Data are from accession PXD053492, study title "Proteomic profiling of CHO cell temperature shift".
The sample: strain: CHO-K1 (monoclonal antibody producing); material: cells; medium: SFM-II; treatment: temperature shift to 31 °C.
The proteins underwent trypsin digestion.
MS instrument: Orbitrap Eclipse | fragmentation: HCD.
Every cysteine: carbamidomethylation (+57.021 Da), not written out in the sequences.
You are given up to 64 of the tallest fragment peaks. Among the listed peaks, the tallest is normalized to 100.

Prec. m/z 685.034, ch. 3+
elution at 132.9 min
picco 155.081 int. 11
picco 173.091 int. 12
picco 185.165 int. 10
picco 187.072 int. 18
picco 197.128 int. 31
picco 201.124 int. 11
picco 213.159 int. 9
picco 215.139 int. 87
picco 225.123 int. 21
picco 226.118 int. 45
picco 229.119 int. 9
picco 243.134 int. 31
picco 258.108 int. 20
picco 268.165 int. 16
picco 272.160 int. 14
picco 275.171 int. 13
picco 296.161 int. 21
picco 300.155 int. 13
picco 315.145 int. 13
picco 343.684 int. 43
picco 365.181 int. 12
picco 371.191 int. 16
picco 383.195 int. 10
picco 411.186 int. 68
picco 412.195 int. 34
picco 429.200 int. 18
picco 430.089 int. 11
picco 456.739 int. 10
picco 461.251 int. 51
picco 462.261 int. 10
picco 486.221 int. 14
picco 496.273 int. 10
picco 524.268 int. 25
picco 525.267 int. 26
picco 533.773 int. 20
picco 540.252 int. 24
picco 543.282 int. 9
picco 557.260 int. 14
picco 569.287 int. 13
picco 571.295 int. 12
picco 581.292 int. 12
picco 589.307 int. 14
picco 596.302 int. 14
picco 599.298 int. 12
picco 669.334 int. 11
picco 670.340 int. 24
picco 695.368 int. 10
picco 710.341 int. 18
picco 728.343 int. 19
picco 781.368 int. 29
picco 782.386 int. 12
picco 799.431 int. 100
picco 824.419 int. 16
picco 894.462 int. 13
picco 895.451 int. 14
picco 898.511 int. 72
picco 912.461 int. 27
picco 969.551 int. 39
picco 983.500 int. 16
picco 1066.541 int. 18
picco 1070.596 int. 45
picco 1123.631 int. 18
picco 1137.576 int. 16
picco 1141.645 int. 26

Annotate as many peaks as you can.
* 215.139 = a2+
* 898.511 = y7+
* 411.186 = b4-H2O+
* 461.251 = y3+
* 1070.596 = y9+
* 226.118 = int PQ
* 343.684 = y5++
* 969.551 = y8+
* 412.195 = int PQW
* 243.134 = b2+
* 781.368 = b8-H2O+
* 912.461 = b9+
* 1141.645 = y10+
* 524.268 = b5-H2O+
* 540.252 = int PQWQ
* 296.161 = b3-H2O+
* 225.123 = b2-H2O+
* 258.108 = int GEA
* 728.343 = b7+
* 710.341 = b7-H2O+
* 429.200 = b4+
* 1066.541 = b11-H2O+
* 1123.631 = y10-H2O+
* 187.072 = int AD
* 1137.576 = b12-H2O+
* 983.500 = b10+
* 371.191 = int LGEA
* 589.307 = y4+
* 272.160 = int TAV
* 300.155 = int IAD
* 315.145 = int QW
* 894.462 = b9-H2O+
* 275.171 = y2+
* 581.292 = b6-H2O+
* 599.298 = b6+
* 571.295 = y4-H2O+
* 173.091 = int AT
* 669.334 = y5-NH3+
* 155.081 = int AT-H2O
* 201.124 = int DL-CO
* 185.165 = int VI-CO
* 213.159 = int VI
* 229.119 = int DL

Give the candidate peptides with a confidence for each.
EIADLGEALATAVIPQWQK (confident)

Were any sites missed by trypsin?
Missed sites: 0.

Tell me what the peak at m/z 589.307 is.
m/z 589.307 is assigned as y4+, that is, the last 4 residues (QWQK), charge 1+.

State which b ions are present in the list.
b2, b4, b6, b7, b9 and b10.

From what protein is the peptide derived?
Alanine--tRNA ligase (Aars1, G3IG23), residues 794 to 812.